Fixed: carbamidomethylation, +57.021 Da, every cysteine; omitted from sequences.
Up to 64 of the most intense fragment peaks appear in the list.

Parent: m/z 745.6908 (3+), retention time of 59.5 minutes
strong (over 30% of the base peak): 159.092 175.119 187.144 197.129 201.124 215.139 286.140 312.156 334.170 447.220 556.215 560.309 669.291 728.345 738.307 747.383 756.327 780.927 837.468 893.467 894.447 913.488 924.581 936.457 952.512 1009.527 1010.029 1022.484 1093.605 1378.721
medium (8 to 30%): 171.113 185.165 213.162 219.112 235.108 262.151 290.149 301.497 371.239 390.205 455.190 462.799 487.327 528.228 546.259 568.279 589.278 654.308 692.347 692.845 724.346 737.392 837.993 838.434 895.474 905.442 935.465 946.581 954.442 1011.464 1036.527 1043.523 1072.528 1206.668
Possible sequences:
1) (fo)-EGFGHLSPTGTTEFWLGNEK	0.75
Ion assignments: 390.205 y3+, 447.220 y4+, 560.309 y5+, 893.467 y7+, 1022.484 y8+, 556.215 b5+, 669.291 b6+, 756.327 b7+, 954.442 b9+, 1011.464 b10+, 738.307 b7-H2O+, 728.345 a7+, 286.140 internal-SPT, 159.092 immonium W

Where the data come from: Sample organism: Homo sapiens. Sample details: material: kidney biopsy, formalin-fixed paraffin-embedded; clinical group: focal segmental glomerulosclerosis (children). The digestion used trypsin. Acquired on Q Exactive HF with HCD.